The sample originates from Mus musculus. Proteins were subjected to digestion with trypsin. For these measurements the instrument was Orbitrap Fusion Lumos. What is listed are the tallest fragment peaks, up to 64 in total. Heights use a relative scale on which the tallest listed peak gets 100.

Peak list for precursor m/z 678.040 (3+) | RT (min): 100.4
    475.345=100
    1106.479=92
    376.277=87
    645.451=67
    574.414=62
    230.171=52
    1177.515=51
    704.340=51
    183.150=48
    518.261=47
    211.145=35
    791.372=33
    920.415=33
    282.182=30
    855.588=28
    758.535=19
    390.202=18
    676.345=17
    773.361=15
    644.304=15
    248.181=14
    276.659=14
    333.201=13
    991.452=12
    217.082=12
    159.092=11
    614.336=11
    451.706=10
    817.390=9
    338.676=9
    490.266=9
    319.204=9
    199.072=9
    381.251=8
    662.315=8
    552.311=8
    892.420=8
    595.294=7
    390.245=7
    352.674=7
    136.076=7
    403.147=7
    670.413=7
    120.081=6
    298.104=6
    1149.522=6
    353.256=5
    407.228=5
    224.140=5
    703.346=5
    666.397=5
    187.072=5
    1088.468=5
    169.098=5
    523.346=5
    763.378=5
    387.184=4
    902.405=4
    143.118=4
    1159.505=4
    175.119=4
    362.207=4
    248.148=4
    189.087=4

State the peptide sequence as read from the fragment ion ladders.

For precursor m/z 678.040 and charge 3+: neutral mass 2031.098 Da.

y series, read from the C-terminus, starting from water plus a proton (19.018):
y1 376.277: +357.259 = K(+229.16)
y2 475.345: +99.068 = V
y3 574.414: +99.069 = V
y4 645.451: +71.037 = A
y5 758.535: +113.084 = L/I
y6 855.588: +97.053 = P
Delta (MH+ - last y): 1176.52 = a stretch that the mass alone does not identify

Starting from a proton (1.007), the b series reads from the N-terminus:
b1 390.202: +389.195 = C(+57.02) with the terminal +229.16
b2 518.261: +128.059 = Q
b3 704.340: +186.079 = W
b4 791.372: +87.032 = S
b5 920.415: +129.043 = E
b6 991.452: +71.037 = A
b7 1106.479: +115.027 = D
b8 1177.515: +71.036 = A

The peptide in the match is [TMT6plex]-C[Carbamidomethyl]QWSEADAPLAVVK[TMT6plex], at 2031.086 Da by calculation. Note that the steps do not separate L from I.

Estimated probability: 0.99
Annotation:
* 475.345 = y2
* 1106.479 = b7
* 376.277 = y1
* 645.451 = y4
* 574.414 = y3
* 230.171 = intact tag
* 1177.515 = b8
* 704.340 = b3
* 183.150 = int(PL-CO)
* 518.261 = b2
* 211.145 = int(PL)
* 791.372 = b4
* 920.415 = b5
* 282.182 = int(APL)
* 855.588 = y6
* 758.535 = y5
* 390.202 = b1
* 676.345 = a3
* 773.361 = b4-H2O
* 991.452 = b6
* 217.082 = int(SE)
* 159.092 = imm. W
* 490.266 = a2
* 199.072 = int(SE-H2O)
* 381.251 = int(PLAV)
* 892.420 = a5
* 403.147 = int(SEAD)
* 1149.522 = a8
* 187.072 = int(AD)
* 1088.468 = b7-H2O
* 169.098 = int(AP)
* 763.378 = a4
* 902.405 = b5-H2O
* 1159.505 = b8-H2O
* 362.207 = a1
* 189.087 = int(SE-CO)